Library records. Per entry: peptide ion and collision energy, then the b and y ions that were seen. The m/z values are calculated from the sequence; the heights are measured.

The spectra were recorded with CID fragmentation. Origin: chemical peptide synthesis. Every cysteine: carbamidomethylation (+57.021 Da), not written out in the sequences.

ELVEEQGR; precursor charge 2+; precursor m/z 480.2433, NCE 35
(175.119,2.24) y1
(232.140,31.98) y2
(243.134,14.42) b2
(245.124,0.06) y4++
(309.646,3.87) y5++
(342.202,8.25) b3
(359.180,47.29) y6++
(360.199,43.46) y3
(415.722,1.50) y7++
(471.245,66.94) b4
(489.242,72.12) y4
(600.288,13.89) b5
(618.284,100.00) y5
(717.353,36.69) y6
(728.346,1.76) b6
(785.368,0.53) b7
(830.437,0.37) y7

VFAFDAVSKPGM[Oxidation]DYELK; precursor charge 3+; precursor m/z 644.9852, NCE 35
(195.123,0.06) y3++
(247.144,8.61) b2
(260.197,1.12) y2
(318.181,4.73) b3
(334.169,0.33) y5++
(389.239,0.14) y3
(436.197,0.33) y7++
(465.250,1.76) b4
(483.258,0.92) b9++
(484.723,7.07) y8++
(531.785,0.40) b10++
(548.771,5.06) y9++
(552.303,1.16) y4
(560.295,0.19) b11++
(580.277,2.35) b5
(592.287,10.14) y10++
(633.813,1.01) b12++
(641.821,0.06) y11++
(651.314,0.60) b6
(667.330,0.32) y5
(677.340,8.26) y12++
(691.326,0.20) b13++
(734.853,15.42) y13++
(750.382,2.93) b7
(808.387,23.96) y14++
(814.365,0.22) y6
(837.379,2.71) b15++
(837.414,2.71) b8
(843.906,100.00) y15++
(871.387,0.29) y7
(893.921,0.55) b16++
(917.440,9.17) y16++
(965.509,2.29) b9
(968.439,5.08) y8
(1062.562,0.08) b10
(1096.534,0.14) y9
(1119.583,0.08) b11
(1183.566,0.16) y10

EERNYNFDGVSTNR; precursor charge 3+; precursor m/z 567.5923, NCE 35
(175.119,0.37) y1
(195.608,0.15) y3++
(208.100,1.56) b3++
(239.124,0.60) y4++
(259.092,0.53) b2
(265.122,0.11) b4++
(288.659,1.02) y5++
(289.162,2.22) y2
(317.169,0.61) y6++
(346.654,0.53) b5++
(374.683,1.40) y7++
(390.210,11.42) y3
(415.194,0.84) b3
(448.217,5.35) y8++
(477.209,100.00) b7++
(477.242,100.00) y4
(505.239,0.86) y9++
(529.237,0.98) b4
(534.723,19.85) b8++
(576.310,5.65) y5
(612.768,34.03) b10++
(633.331,26.32) y6
(656.284,6.35) b11++
(692.300,1.73) b5
(748.358,20.86) y7
(763.829,0.97) b13++
(806.343,4.49) b6
(895.427,3.51) y8
(953.411,1.64) b7
(1009.470,0.44) y9
(1068.438,0.79) b8
(1125.460,1.76) b9
(1224.528,0.03) b10

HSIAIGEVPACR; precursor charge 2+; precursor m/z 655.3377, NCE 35
(225.098,15.28) b2
(290.166,10.60) b6++
(335.150,1.18) y2
(338.182,8.97) b3
(366.179,0.43) y6++
(404.222,0.25) b8++
(406.187,1.59) y3
(409.219,19.93) b4
(451.232,0.73) y8++
(488.267,0.89) b10++
(503.239,59.08) y4
(522.303,39.87) b5
(543.292,0.83) y10++
(568.282,0.07) b11++
(579.325,8.35) b6
(586.808,1.21) y11++
(602.308,27.51) y5
(708.367,15.28) b7
(731.350,14.67) y6
(788.372,100.00) y7
(807.436,42.46) b8
(901.456,35.82) y8
(904.489,1.17) b9
(972.493,51.17) y9
(975.526,1.80) b10
(1085.577,42.16) y10
(1135.556,3.27) b11
(1172.609,16.65) y11

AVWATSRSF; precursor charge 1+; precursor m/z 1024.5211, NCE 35
(357.192,4.20) b3
(409.219,3.91) y3
(428.229,12.50) b4
(496.251,3.35) y4
(529.277,16.96) b5
(597.299,6.14) y5
(616.309,9.58) b6
(668.336,9.00) y6
(772.410,79.88) b7
(854.416,10.16) y7
(859.442,100.00) b8
(953.484,5.17) y8

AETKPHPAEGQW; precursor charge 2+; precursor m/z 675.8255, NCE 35
(201.087,2.85) b2
(205.097,2.19) y1
(302.135,4.79) b3
(333.156,3.12) y2
(381.201,0.64) b7++
(390.177,5.21) y3
(412.688,0.93) y7++
(416.719,0.48) b8++
(430.230,2.22) b4
(481.241,6.82) b9++
(509.751,6.18) b10++
(519.220,7.25) y4
(525.262,1.33) y9++
(527.282,2.31) b5
(573.781,100.00) b11++
(575.786,77.59) y10++
(590.257,3.45) y5
(640.307,2.78) y11++
(664.341,81.15) b6
(687.310,82.57) y6
(761.394,5.27) b7
(824.369,5.07) y7
(832.431,23.41) b8
(921.421,70.17) y8
(961.474,32.13) b9
(1018.495,11.30) b10
(1049.516,7.81) y9
(1146.554,10.31) b11
(1150.564,6.74) y10